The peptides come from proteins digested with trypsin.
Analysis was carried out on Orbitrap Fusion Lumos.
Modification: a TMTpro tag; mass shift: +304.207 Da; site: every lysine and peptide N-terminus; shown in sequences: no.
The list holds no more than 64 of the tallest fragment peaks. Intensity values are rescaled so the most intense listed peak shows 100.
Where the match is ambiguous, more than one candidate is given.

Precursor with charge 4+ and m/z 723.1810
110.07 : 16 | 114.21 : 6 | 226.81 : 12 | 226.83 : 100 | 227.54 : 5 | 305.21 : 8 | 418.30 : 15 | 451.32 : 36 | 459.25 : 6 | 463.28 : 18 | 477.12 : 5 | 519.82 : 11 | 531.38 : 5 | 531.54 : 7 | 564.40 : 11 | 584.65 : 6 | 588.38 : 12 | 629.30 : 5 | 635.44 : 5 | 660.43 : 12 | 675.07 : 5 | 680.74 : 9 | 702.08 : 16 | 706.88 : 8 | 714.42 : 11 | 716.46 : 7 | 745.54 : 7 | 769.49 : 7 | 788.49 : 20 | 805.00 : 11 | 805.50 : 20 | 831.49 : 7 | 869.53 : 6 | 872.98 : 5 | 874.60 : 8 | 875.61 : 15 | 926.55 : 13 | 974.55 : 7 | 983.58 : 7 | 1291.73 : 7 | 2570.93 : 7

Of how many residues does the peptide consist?
Peptide length = 17 residues.

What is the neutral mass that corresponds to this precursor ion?
A neutral mass of 2888.695 Da follows from (m/z − 1.00728) × 4.

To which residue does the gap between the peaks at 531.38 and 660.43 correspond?
Gap 129.05: glutamate (E), residue mass 129.04.

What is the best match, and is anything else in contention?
{"IIEQHINEPEKMLAALK": "confident"}

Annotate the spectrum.
* 110.07 = imm(H)
* 305.21 = whole tag
* 418.30 = b1
* 451.32 = y1
* 463.28 = b5^2
* 519.82 = b6^2
* 531.38 = b2
* 564.40 = y2
* 635.44 = y3
* 660.43 = b3
* 788.49 = b4
* 805.00 = y9^2
* 805.50 = y9^2 13C
* 869.53 = y10^2
* 926.55 = y11^2

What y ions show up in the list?
y1, y2, y3, y9, y10 and y11.

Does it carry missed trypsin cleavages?
1, located after K11.